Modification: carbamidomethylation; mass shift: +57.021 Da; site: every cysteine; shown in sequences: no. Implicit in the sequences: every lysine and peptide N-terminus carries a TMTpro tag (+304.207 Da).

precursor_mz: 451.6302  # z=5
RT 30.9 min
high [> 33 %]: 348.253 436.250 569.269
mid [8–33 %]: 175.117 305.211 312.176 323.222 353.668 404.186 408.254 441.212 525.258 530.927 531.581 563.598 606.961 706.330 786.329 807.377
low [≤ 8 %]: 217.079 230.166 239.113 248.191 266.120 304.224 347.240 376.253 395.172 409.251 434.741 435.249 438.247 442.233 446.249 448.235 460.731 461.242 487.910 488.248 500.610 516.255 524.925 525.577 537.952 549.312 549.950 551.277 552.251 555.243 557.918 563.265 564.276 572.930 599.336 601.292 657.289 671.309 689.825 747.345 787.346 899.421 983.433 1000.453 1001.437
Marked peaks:
* 175.117 = y1
* 312.176 = y2
* 441.212 = y3
* 569.269 = y4
* 706.330 = y5
* 353.668 = y5^2+
* 807.377 = y6
* 404.186 = y6^2+
* 460.731 = y7^2+
* 525.258 = y8^2+
* 487.910 = y11^3+
* 530.927 = y12^3+
* 606.961 = y14^3+
* 436.250 = b1
* 552.251 = y4-17
* 516.255 = y8-18^2+
* 408.254 = a1
* 239.113 = internal TH
* 266.120 = internal HQ
* 305.211 = intact tag
* 488.248 = y11^3+ iso1
Plausible peptides:
* MIDERQQELTHQEHR (confidence 0.99)
Formula: C87[13C]7H153N29[15N]2O31S | Monoisotopic mass: 2253.1245 Da | Precursor mass error: -4.4 ppm | Explained intensity: 61% | Bonds covered: 11 of 14 | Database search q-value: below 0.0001 | Neutral mass: 2253.115 Da | Residues whose order the peaks leave open: I2-D3, R5-Q7

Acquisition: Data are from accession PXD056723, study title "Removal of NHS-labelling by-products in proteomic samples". Species in the dataset: Homo sapiens and Bos taurus. Tryptic digests labelled with TMTpro, quenched/treated with Tris, hydroxylamine or methylamine (or methanol, ammonium hydroxide for protein mix, 3 h); channels pooled and phosphopeptides enriched with magnetic Zr IMAC beads; LC-MS/MS on Orbitrap Ascend. Sample conditions: strain: Expi293; material: cell line tryptic peptides; treatment: Tris quench. enzyme=trypsin. Recorded with HCD fragmentation (instrument: Orbitrap Ascend).